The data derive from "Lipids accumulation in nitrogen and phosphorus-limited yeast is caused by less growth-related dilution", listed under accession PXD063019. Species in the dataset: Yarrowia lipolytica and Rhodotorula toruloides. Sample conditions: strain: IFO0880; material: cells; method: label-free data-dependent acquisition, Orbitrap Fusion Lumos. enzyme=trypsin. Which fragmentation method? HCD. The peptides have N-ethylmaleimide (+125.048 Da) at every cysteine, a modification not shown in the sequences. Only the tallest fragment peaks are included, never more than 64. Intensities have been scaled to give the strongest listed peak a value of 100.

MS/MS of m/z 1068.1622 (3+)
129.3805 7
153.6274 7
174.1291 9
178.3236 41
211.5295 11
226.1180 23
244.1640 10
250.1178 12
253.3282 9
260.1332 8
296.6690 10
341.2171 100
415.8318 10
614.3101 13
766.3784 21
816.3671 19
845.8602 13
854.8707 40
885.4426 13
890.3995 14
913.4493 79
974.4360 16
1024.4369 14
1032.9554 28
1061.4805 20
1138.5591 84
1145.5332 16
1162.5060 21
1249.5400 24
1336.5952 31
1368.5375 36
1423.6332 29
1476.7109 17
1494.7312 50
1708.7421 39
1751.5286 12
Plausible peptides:
1) ILSHSNNFPQPTSAPSTSSSTSSASDGTDPPK [very likely]
Modified residues: none
Elemental formula: C133H208N38O54
Bond coverage: 15 of 31
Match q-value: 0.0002
Peak assignments: 244.16 -> y2 +PK | 341.22 -> y3 +P | 614.31 -> y6 +GTD | 816.37 -> y8 +SD | 974.44 -> y10 +SA | 1061.48 -> y11 +S | 1162.51 -> y12 +T | 1249.54 -> y13 +S | 1336.60 -> y14 +S | 1423.63 -> y15 +S | 1708.74 -> y18 +PST | 854.87 -> y18²⁺ | 890.40 -> y19²⁺ +A | 1032.96 -> y22²⁺ +PTS | 1145.53 -> y24²⁺ +PQ | 766.38 -> b7 | 913.45 -> b8 +F | 1138.56 -> b10 +PQ | 1494.73 -> b14 | 845.86 -> y18-H2O²⁺ | 1024.44 -> y22-NH3²⁺ | 1476.71 -> b14-H2O | 226.12 -> int. PQ